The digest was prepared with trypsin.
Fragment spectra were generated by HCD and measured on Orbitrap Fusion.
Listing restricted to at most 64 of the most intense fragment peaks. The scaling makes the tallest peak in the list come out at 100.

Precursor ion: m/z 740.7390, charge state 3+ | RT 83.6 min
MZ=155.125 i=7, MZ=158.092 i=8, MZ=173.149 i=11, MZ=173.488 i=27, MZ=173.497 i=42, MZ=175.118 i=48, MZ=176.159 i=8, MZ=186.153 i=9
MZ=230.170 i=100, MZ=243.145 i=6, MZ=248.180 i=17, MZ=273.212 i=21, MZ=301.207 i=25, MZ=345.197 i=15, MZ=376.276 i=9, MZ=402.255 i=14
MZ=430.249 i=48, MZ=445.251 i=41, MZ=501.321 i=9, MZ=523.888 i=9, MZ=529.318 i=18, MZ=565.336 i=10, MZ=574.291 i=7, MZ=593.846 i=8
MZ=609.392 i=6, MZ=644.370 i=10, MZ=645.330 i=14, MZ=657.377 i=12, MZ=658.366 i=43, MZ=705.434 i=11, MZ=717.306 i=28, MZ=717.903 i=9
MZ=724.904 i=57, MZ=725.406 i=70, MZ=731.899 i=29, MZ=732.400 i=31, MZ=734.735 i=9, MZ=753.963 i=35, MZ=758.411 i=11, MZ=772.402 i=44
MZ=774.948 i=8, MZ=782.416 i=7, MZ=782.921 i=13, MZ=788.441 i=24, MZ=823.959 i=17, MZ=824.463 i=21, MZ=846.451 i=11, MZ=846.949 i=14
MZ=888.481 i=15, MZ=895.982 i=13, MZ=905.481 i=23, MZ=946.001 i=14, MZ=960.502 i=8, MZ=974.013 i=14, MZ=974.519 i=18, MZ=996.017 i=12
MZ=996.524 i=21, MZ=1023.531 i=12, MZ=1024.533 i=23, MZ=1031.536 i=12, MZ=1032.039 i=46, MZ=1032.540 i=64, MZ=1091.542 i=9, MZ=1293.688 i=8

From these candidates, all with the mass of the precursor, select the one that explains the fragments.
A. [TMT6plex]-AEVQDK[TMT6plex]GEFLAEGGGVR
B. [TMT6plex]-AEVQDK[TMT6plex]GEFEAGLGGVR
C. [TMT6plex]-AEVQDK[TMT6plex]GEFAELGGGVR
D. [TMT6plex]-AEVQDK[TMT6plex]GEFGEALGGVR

[TMT6plex]-AEVQDK[TMT6plex]GEFLAEGGGVR, listed as A.

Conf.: 0.99
Identified fragments: 230.170 (intact tag); 725.406 (y12²⁺ 13C); 724.904 (y12²⁺); 175.118 (y1); 430.249 (b2); 772.402 (b5); 658.366 (b8²⁺); 445.251 (y5); 732.400 (b9²⁺ 13C); 731.899 (b9²⁺); 301.207 (b1); 788.441 (b10²⁺); 905.481 (y9); 273.212 (a1); 824.463 (b11²⁺ 13C); 974.519 (b15²⁺ 13C); 529.318 (b3); 823.959 (b11²⁺); 888.481 (b12²⁺); 645.330 (y7); 846.949 (y14²⁺ 13C); 974.013 (b15²⁺); 402.255 (a2); 895.982 (y15²⁺); 657.377 (b4); 846.451 (y14²⁺); 758.411 (y8); 565.336 (b6²⁺); 734.735 (precursor-H2O³⁺); 1091.542 (y11); 501.321 (a3); 158.092 (y1-NH3); 960.502 (y16²⁺); 593.846 (b7²⁺); 574.291 (y6); 782.416 (y13²⁺)